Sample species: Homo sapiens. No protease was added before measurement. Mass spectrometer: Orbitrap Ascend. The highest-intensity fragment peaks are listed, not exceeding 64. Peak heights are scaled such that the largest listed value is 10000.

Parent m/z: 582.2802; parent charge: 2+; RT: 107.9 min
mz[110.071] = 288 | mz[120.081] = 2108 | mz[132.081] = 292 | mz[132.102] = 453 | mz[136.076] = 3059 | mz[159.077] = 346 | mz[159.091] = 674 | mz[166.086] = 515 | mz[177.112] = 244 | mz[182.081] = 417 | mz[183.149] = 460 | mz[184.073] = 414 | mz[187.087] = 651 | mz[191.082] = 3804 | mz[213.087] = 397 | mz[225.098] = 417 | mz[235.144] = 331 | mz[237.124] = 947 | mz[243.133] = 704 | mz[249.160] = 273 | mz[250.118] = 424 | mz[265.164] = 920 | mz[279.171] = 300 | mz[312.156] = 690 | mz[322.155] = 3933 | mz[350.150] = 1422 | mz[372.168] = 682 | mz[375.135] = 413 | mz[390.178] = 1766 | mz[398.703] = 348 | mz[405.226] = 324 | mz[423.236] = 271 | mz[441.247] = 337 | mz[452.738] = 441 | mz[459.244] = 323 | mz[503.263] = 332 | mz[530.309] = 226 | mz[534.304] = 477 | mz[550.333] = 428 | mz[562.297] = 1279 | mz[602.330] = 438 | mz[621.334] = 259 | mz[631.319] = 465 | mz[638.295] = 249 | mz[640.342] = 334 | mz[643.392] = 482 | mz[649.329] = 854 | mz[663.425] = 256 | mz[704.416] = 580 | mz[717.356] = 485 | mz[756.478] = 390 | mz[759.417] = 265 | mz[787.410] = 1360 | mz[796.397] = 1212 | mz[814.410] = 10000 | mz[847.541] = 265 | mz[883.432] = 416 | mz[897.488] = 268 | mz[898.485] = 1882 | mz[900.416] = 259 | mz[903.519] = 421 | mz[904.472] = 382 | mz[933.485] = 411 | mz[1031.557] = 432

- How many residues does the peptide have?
  It contains 9 residues.

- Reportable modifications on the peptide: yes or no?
  No, there is none to report.

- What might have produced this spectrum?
  YWPDVIHSF - confident

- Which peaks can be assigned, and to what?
  166.086 is y1, 390.178 is y3, 503.263 is y4, 602.330 is y5, 717.356 is y6, 814.410 is y7, 350.150 is b2, 372.168 is y3-H2O, 796.397 is y7-H2O, 398.703 is y7-H2O++, 322.155 is a2, 213.087 is PD internal, 225.098 is HS internal, 312.156 is PDV internal, 562.297 is PDVIH internal, 649.329 is PDVIHS internal, 110.071 is H immonium, 120.081 is F immonium, 136.076 is Y immonium, 159.091 is W immonium

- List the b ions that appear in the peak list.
  b2.

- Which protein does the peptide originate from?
  Ribonuclease T2 (RNASET2, O00584), residues 96 to 104.

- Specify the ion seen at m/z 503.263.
  The peak at m/z 503.263 comes from y4, that is, the last 4 residues (IHSF), charge 1+.

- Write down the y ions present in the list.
  y1, y3, y4, y5, y6 and y7.